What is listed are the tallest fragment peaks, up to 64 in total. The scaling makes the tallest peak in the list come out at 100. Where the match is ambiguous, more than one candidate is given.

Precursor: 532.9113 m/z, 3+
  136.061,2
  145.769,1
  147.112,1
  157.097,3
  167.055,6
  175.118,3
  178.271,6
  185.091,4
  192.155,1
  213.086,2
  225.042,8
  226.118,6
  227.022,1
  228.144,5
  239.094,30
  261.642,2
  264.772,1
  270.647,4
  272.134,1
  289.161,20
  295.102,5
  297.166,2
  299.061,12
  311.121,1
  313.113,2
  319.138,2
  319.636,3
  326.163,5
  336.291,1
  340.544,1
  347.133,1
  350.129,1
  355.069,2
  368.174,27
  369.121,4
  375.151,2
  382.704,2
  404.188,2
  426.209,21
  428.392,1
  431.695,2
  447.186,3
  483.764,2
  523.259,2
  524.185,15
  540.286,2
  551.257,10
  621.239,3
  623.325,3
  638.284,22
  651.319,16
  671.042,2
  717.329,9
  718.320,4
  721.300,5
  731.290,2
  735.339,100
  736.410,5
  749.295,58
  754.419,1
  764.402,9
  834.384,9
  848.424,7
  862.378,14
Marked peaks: y(1)+ 175.12; y(2)+ 289.16; y(3)+ 404.19; y(4)+ 551.26; y(5)+ 638.28; y(6)+ 735.34; y(6)++ 368.17; y(7)+ 848.42; b(2)+ 228.14; b(4)+ 524.19; b(5)+ 621.24; b(5)++ 311.12; b(6)+ 749.30; b(6)++ 375.15; b(7)+ 862.38; b(7)++ 431.70; y(2)-NH3+ 272.13; y(6)-H2O+ 717.33; y(6)-NH3+ 718.32; b(3)-H3PO4+ 297.17; b(4)-H3PO4+ 426.21; b(5)-H3PO4+ 523.26; b(6)-H3PO4+ 651.32; b(6)-H2O+ 731.29; b(6)-H3PO4++ 326.16; b(7)-H3PO4+ 764.40; b(7)-H3PO4++ 382.70; a(6)+ 721.30; a(7)+ 834.38; int. PS-CO 157.10; int. PS 185.09; int. PQ 226.12; int. SFD 350.13; int. PSFD 447.19
Suggested sequence: RAS[Phospho]EPQLPSFDNR, very strong
Mods: phosphorylation on S3
Calculated monoisotopic mass: 1595.7093 Da
Mass error: +1.7 ppm

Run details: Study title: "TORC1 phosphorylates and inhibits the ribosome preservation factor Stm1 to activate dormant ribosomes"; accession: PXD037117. Organisms in this study: Saccharomyces cerevisiae and Homo sapiens. Conditions of this sample: extract: phosphopeptides (Fe(III)-IMAC enrichment). Acquisition was done on Orbitrap Fusion Lumos.